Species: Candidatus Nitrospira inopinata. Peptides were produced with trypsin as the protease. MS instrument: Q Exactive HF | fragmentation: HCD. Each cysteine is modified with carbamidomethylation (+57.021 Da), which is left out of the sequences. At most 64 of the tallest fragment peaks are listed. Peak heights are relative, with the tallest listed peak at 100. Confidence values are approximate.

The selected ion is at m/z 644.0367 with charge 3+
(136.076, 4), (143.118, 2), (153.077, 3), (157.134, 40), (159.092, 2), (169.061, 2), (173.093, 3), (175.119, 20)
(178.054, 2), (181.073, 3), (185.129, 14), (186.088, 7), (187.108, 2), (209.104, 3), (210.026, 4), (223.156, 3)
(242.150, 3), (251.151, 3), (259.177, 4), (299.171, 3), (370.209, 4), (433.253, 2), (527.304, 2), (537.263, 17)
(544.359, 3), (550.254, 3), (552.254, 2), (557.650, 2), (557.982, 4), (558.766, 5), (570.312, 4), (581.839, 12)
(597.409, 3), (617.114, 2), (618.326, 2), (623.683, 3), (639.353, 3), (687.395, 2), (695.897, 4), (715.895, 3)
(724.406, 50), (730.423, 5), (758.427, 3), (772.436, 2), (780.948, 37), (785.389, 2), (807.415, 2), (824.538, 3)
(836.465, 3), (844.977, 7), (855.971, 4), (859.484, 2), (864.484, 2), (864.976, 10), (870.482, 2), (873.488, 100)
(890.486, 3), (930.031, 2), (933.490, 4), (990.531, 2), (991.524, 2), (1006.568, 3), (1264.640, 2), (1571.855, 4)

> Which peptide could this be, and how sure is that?
AIGQIGLDRYLGEQIKR
Certainty: 99%
Not ruled out: none

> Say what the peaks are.
- 136.076: immonium Y
- 157.134: a2+
- 175.119: y1+
- 185.129: b2+
- 186.088: int GQ
- 242.150: b3+
- 299.171: int IGQ
- 370.209: b4+
- 544.359: y4+
- 581.839: y9++
- 639.353: y10++
- 695.897: y11++
- 715.895: y12-NH3++
- 724.406: y12++
- 730.423: y6+
- 772.436: y13-NH3++
- 780.948: y13++
- 836.465: y14-NH3++
- 844.977: y14++
- 864.484: y15-H2O++
- 864.976: y15-NH3++
- 873.488: y15++
- 930.031: y16++
- 1006.568: y8+

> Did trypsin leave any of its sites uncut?
Cleavage did not occur after R9 and K16; the total is 2.

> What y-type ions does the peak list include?
y1, y4, y6, y8, y9, y10, y11, y12, y13, y14, y15 and y16.